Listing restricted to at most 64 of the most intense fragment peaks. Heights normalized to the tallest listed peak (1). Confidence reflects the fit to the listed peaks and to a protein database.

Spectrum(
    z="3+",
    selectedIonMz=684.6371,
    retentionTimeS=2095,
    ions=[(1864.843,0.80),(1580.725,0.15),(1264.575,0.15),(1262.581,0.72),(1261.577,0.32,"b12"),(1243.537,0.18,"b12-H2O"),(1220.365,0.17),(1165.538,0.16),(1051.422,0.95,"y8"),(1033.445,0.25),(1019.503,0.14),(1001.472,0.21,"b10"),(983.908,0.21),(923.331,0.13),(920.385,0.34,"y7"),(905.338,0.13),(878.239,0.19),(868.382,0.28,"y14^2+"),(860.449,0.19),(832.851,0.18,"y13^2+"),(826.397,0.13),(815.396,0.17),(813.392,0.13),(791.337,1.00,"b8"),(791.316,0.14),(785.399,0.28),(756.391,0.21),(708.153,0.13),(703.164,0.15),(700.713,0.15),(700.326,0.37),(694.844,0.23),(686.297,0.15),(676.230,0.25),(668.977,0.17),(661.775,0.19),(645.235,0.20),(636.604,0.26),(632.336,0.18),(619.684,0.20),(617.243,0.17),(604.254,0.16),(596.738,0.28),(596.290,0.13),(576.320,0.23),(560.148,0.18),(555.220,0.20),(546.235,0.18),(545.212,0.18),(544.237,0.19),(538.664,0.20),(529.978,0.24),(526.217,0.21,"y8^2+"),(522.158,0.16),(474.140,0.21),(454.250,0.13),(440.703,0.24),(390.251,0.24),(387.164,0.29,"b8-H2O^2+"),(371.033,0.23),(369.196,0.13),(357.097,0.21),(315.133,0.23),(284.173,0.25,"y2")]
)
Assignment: STGAADKC(cam)PLMEC(cam)EFAHK (confidence 90%)
Formula: C85H134N24O29S3
Calculated mass: 2050.8911 Da
Precursor mass error: -0.8 ppm
Bond coverage: 7 of 17
Observed mass: 2050.889 Da
Residues whose order the peaks leave open: S1-A4, D6-C8, P9-L10, C13-A16, H17-K18

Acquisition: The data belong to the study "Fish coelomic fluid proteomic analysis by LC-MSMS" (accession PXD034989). Enzyme: trypsin. Which instrument? timsTOF Pro.